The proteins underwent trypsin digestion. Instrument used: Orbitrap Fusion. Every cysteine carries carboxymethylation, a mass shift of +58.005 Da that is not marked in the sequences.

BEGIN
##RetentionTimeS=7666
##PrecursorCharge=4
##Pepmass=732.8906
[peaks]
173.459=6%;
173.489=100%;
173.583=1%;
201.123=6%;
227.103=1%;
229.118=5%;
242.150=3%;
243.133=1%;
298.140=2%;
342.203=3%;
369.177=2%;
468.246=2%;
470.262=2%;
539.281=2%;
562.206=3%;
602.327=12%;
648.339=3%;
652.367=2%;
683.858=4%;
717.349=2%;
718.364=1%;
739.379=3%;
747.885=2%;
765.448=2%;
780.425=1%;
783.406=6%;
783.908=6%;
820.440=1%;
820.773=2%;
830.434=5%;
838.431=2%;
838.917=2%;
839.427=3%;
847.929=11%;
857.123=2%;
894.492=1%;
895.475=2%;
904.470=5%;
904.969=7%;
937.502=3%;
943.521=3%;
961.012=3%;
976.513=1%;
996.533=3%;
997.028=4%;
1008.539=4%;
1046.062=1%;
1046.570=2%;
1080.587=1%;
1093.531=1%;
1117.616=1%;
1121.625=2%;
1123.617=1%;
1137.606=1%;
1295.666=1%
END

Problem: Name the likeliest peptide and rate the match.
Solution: DLLQPEAAVALLEAQAGTGHIIDPATSAR 0.99

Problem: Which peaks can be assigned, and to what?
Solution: y6 602.327, y7 717.349, y8 830.434, y9 943.521, y10 1080.587, y11 1137.606, y13 1295.666, y13++ 648.339, y14++ 683.858, y15++ 747.885, y16++ 783.406, y17++ 847.929, y18++ 904.470, y19++ 961.012, y20++ 996.533, y21++ 1046.062, y25+++ 820.440, b2 229.118, b3 342.203, b4 470.262, b8 838.431, b9 937.502, b10 1008.539, b11 1121.625, y15-NH3++ 739.379, y17-H2O++ 838.917, a2 201.123, int AAV 242.150, int PEA 298.140, int PEAA 369.177, int LQPE 468.246, int PEAAVA 539.281, y16++ M+1 783.908, y25+++ M+1 820.773, y18++ M+1 904.969, y20++ M+1 997.028, y21++ M+1 1046.570

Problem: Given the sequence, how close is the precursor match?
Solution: -0.7 ppm, based on a calculated m/z of 732.8911.